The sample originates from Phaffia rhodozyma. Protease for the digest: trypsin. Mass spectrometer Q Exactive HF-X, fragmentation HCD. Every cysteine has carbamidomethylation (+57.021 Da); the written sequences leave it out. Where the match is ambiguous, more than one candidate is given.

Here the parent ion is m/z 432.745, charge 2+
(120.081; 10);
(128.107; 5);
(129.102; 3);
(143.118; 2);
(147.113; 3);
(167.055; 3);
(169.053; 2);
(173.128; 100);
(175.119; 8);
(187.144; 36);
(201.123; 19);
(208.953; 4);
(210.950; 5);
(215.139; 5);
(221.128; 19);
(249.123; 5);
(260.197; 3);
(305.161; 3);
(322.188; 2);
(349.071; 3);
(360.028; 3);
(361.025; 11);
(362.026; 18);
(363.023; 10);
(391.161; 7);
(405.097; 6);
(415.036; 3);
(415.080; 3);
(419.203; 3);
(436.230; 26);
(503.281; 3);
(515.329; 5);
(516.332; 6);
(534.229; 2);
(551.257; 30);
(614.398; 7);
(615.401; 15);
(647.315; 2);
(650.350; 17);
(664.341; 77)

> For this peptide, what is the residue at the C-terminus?
K, lysine.

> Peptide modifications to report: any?
No, there is none to report.

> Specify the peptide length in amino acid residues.
Length: 7 residues.

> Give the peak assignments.
147.113 (y1 +K), 260.197 (y2 +I), 503.281 (y4 +DQ), 650.350 (y5 +F), 215.139 (b2 +TL), 129.102 (y1-18), 187.144 (a2), 120.081 (immonium F)

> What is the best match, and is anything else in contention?
TLFDQIK
Confidence: 0.95
Other candidates: none found